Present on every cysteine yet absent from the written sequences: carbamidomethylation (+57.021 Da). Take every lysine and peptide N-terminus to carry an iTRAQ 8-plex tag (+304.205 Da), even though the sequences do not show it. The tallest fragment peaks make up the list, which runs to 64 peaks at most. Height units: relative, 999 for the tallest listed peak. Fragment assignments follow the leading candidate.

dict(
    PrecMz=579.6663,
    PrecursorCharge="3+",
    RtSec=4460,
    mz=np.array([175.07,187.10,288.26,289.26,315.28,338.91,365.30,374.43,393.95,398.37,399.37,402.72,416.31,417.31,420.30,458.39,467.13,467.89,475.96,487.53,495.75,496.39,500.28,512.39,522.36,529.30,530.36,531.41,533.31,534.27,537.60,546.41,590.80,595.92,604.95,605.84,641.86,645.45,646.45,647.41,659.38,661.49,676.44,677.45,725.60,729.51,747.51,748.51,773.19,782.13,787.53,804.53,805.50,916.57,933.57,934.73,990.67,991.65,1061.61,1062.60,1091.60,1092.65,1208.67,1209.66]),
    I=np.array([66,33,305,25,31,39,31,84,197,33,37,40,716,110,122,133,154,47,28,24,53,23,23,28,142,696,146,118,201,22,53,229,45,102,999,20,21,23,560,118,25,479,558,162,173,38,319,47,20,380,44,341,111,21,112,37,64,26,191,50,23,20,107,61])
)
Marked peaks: 175.07 y1, 288.26 y2, 416.31 y3, 529.30 y4, 676.44 y5, 338.91 y5²⁺, 990.67 y8, 495.75 y8²⁺, 1091.60 y9, 546.41 y9²⁺, 420.30 b1, 533.31 b2, 646.45 b3, 747.51 b4, 374.43 b4²⁺, 1061.61 b7, 1208.67 b8, 604.95 b8²⁺, 661.49 b9²⁺, 725.60 b10²⁺, 782.13 b11²⁺, 398.37 y3-H2O, 399.37 y3-NH3, 512.39 y4-NH3, 916.57 y7-NH3, 729.51 b4-H2O, 522.36 b7-H2O²⁺, 595.92 b8-H2O²⁺, 458.39 b6-H2O²⁺ or y7-H2O²⁺, 467.13 y7²⁺ or b6²⁺, 804.53 y6 or b5, 933.57 y7 or b6, 417.31 y3 M+1, 530.36 y4 M+1, 534.27 b2 M+1, 647.41 b3 M+1, 677.45 y5 M+1, 748.51 b4 M+1, 991.65 y8 M+1, 1062.60 b7 M+1, 1092.65 y9 M+1, 1209.66 b8 M+1
Hits:
1. DLLTGEQFIQLR - 99%
Modified residues: only the fixed ones; Precursor error: -0.3 ppm; Matched intensity: 89%; Bond coverage: 9 of 11; Measured neutral mass: 1735.977 Da; Order not shown by the fragments: G5-Q7

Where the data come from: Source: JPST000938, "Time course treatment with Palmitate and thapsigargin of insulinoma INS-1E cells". Sample species: Rattus rattus. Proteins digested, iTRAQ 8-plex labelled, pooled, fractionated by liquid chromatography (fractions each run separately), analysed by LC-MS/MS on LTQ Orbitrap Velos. The sample: material: INS-1E insulinoma cells; strain: INS-1E. Digestion: trypsin. Spectra were acquired by CID fragmentation; the instrument was LTQ Orbitrap Velos. MS2 resolution: low (0.5 m/z tolerance).